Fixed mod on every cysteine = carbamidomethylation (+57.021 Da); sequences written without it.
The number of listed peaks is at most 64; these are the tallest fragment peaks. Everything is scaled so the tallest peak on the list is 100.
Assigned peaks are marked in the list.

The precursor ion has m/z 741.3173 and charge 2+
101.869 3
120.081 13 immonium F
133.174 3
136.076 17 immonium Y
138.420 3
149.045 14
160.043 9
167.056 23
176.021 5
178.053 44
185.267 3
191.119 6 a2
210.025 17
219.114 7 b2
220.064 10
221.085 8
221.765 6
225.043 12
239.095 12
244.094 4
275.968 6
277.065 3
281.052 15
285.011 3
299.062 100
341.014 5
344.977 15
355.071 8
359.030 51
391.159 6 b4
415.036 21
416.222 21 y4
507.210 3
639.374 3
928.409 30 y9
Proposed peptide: FAGDYPENGDPSGR (0.90)
PTMs: none
Theoretical neutral mass: 1480.6219 Da
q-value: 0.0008

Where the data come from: Cleavage enzyme: trypsin. Note that the instrument was Orbitrap Fusion. Processing: isotope clusters collapsed and converted to charge 1; other peaks left as measured.